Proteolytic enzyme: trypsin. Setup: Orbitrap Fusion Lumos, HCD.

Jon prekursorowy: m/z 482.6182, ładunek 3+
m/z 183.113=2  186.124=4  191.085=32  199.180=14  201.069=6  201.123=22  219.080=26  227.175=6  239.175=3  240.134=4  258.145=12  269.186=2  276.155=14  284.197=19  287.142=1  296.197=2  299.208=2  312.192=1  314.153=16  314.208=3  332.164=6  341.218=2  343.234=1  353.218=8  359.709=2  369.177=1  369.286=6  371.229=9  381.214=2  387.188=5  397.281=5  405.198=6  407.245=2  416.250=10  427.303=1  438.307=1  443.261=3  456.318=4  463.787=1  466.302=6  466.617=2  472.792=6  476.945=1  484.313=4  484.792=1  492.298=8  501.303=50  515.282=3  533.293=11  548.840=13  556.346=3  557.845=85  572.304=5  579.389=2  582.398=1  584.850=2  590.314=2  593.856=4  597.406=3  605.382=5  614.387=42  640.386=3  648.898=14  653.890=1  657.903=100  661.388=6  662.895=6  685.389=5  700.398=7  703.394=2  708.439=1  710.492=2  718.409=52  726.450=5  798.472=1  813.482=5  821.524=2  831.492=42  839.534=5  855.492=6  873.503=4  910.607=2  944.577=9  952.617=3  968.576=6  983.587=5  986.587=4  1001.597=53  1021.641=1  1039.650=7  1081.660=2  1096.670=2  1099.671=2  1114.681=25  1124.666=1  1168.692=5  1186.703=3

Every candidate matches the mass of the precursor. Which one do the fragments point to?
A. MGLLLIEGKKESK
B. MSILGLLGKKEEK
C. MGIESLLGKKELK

Pick B, MSILGLLGKKEEK.

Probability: 99%
Fragment matches: y2 at 276.155, y3 at 405.198, y4 at 533.293, y5 at 661.388, y6 at 718.409, y6++ at 359.709, y7 at 831.492, y7++ at 416.250, y8 at 944.577, y8++ at 472.792, y9 at 1001.597, y9++ at 501.303, y10 at 1114.681, y10++ at 557.845, y11++ at 614.387, y12++ at 657.903, b2 at 219.080, b3 at 332.164, y2-H2O at 258.145, y3-H2O at 387.188, y4-H2O at 515.282, y6-H2O at 700.398, y7-H2O at 813.482, y7-H2O++ at 407.245, y8-H2O++ at 463.787, y9-H2O at 983.587, y9-H2O++ at 492.298, y10-H2O at 1096.670, y10-H2O++ at 548.840, y11-H2O++ at 605.382, y12-H2O++ at 648.898, b2-H2O at 201.069, b3-H2O at 314.153, a2 at 191.085, precursor-NH3+++ at 476.945, internal SI-H2O at 183.113, internal GK at 186.124, internal IL-CO at 199.180, internal SI at 201.123, internal IL at 227.175, internal ILG at 284.197, internal SIL-H2O at 296.197, internal LGK at 299.208, internal SIL at 314.208, internal GLLG at 341.218, internal SILG at 371.229, internal ILGL at 397.281, internal LGKK at 427.303, internal GKKE at 443.261